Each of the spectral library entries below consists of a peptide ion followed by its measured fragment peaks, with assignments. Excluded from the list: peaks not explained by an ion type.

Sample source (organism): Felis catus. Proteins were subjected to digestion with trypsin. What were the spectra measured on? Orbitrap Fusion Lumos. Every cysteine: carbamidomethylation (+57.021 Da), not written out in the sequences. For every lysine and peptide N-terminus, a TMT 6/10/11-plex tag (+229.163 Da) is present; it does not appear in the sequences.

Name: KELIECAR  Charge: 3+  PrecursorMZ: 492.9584
112.09 ... 9.4 <immonium R-NH3>
133.04 ... 11.8 <immonium C(cam)>
158.09 ... 16.5 <y1-NH3>
175.12 ... 43.1 <y1>
229.13 ... 10.0 <y2-NH3>
230.17 ... 50.7 <whole tag>
294.22 ... 15.6 <b1^2+>
358.74 ... 56.6 <b2^2+>
389.16 ... 6.3 <y3-NH3>
406.19 ... 27.6 <y3>
415.28 ... 58.6 <b3^2+>
471.82 ... 56.2 <b4^2+>
486.95 ... 14.2 <p-H2O^3+>
487.28 ... 6.0 <p-NH3^3+>
535.23 ... 18.6 <y4>
536.34 ... 100.0 <b5^2+>
607.35 ... 9.9 <b6-H2O^2+>
616.36 ... 57.2 <b6^2+>
648.31 ... 26.4 <y5>
761.39 ... 31.0 <y6>
890.43 ... 26.8 <y7>
Confidence: very strong